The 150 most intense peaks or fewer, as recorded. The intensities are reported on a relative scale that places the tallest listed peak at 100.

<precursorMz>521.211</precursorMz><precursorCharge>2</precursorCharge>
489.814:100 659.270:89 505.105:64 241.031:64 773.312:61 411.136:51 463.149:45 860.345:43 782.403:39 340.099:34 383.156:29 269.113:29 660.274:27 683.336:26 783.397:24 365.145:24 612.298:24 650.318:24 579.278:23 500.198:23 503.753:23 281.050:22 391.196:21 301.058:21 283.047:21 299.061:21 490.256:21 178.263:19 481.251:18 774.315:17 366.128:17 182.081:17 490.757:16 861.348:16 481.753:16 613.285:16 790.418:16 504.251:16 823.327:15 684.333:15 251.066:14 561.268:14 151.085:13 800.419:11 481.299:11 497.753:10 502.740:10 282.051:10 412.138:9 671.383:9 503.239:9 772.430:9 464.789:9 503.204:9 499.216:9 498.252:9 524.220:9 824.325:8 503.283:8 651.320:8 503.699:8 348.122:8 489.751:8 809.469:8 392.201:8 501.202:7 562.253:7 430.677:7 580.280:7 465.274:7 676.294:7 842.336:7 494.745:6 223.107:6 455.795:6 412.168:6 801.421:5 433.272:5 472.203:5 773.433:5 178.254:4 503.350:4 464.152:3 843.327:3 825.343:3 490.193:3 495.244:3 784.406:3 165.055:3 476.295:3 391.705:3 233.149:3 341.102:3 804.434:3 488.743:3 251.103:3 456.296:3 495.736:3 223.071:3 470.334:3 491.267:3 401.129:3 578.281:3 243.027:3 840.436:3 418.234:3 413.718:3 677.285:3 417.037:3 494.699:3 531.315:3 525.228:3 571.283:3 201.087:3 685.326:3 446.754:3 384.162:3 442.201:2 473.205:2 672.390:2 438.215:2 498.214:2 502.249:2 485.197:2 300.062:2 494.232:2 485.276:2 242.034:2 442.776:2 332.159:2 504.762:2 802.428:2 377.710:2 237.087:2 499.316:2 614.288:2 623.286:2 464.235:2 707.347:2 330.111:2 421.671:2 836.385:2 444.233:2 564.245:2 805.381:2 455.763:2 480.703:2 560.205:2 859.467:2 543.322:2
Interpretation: AEM(+15.99)DPVNSY
ID confidence: almost certain
Matched intensity: 31%
Backbone bonds with an ion: 7 of 8
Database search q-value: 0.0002
Source protein: Zinc finger protein 536 (ZNF536, O15090)
Observed mass: 1040.407 Da
Annotation: 182.081 y1, 201.087 b2, 251.103 y2-H2O, 269.113 y2, 330.111 b3-H2O, 348.122 b3, 365.145 y3-H2O, 366.128 y3-NH3, 383.156 y3, 384.162 y3 isotope, 463.149 b4, 464.152 b4 isotope, 560.205 b5, 561.268 y5-H2O, 562.253 y5-NH3, 579.278 y5, 580.280 y5 isotope, 659.270 b6, 660.274 b6 isotope, 676.294 y6-H2O, 773.312 b7, 774.315 b7 isotope, 823.327 y7-H2O, 824.325 y7-H2O isotope, 842.336 b8-H2O, 860.345 b8, 861.348 b8 isotope

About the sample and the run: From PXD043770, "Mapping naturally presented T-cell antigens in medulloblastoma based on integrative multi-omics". Species sampled: Homo sapiens. Sample conditions: material: brain tumor tissue; clinical group: medulloblastoma; extract: HLA class I immunoprecipitation (W6/32). Measurement was carried out with no protease digestion. Acquisition: CID on Orbitrap Fusion Lumos.